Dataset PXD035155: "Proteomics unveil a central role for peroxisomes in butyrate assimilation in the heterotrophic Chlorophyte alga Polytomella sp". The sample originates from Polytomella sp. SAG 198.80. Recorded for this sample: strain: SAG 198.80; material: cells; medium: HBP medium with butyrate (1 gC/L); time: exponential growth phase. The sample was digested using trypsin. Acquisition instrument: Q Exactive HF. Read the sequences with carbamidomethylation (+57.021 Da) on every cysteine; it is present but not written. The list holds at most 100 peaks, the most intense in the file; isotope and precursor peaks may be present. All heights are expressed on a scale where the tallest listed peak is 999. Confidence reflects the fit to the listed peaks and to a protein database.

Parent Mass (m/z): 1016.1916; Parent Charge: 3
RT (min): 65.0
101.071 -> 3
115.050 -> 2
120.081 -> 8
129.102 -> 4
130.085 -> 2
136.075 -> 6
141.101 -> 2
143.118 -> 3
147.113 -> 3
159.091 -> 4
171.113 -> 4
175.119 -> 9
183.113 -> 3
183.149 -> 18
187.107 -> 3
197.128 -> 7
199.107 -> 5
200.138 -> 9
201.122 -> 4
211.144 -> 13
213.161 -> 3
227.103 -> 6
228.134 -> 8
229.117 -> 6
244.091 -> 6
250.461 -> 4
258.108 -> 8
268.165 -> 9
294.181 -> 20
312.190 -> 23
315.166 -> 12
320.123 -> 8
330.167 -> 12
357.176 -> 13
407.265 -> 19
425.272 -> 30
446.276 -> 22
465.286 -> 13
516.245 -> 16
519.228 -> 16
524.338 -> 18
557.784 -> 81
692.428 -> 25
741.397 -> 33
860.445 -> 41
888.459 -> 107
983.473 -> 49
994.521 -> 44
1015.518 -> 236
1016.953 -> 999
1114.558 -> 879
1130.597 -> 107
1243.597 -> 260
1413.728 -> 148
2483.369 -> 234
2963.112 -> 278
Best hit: PLTIVSVEQYLQDFGLEPEFGTHSAIR
Probability correct: 0.90
PTMs: none | Theoretical neutral mass: 3045.5448 Da | Share of listed intensity explained: 49% | Observed mass: 3045.553 Da | Residues whose order the peaks leave open: P1-L2, S6-Y10, L11-F14, G15-L16, P18-E19, G21-H23, S24-I26
Explained peaks:
- y(1), 175.119
- y(4), 446.276
- y(7), 741.397
- y(8), 888.459
- y(10), 1114.558
- y(10)++, 557.784
- y(11), 1243.597
- y(13), 1413.728
- b(2), 211.144
- b(3), 312.190
- b(4), 425.272
- b(5), 524.338
- b(10), 1130.597
- b(3)-H2O, 294.181
- b(4)-H2O, 407.265
- b(7)-H2O, 692.428
- a(2), 183.149
- int. GL-CO, 143.118
- int. GL, 171.113
- int. VS, 187.107
- int. EP-CO, 199.107
- int. VE-CO, 201.122
- int. IV, 213.161
- int. EP, 227.103
- int. VE, 229.117
- int. QD, 244.091
- int. EQ, 258.108
- int. DFG, 320.123
- int. VEQ, 357.176
- imm(Q), 101.071
- imm(F), 120.081
- imm(Y), 136.075